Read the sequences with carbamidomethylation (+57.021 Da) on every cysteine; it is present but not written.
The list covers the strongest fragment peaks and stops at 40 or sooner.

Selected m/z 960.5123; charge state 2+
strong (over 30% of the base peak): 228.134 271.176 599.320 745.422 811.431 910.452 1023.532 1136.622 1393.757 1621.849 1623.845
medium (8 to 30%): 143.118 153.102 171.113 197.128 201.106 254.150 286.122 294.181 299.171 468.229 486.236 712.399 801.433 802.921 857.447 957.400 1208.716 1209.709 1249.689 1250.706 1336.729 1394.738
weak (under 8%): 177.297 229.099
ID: GLGAPMGSLLIGSEETIFK
Match probability: 0.99
Could also be: nothing close
Modifications: none; Theoretical neutral mass: 1919.0074 Da; Precursor error: +1.4 ppm; Backbone bonds with an ion: 9 of 18; Protein match: Aromatic amino acid beta-eliminating lyase/threonine aldolase domain-containing protein (NEZAVI_LOCUS5168, A0A9P0EC93); Location: 244-262; Species: Nezara viridula; Residues the ladder does not order: G1-L2, P5-M6, S8-L9, G12-I17, F18-K19
Fragment matches: 294.181 (y2) | 910.452 (y8) | 1023.532 (y9) | 1136.622 (y10) | 1336.729 (y12) | 1393.757 (y13) | 1621.849 (y15) | 811.431 (y15++) | 171.113 (b2) | 228.134 (b3) | 299.171 (b4) | 802.921 (y15-NH3++) | 153.102 (b2-H2O) | 143.118 (a2) | 271.176 (a4) | 201.106 (PM-CO internal) | 229.099 (PM internal) | 286.122 (PMG internal) | 486.236 (PMGSL internal) | 599.320 (PMGSLL internal)

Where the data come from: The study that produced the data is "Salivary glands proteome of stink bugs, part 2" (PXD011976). The sample was obtained from Nezara viridula. The proteins had been digested by trypsin. Acquisition instrument: Q Exactive Plus.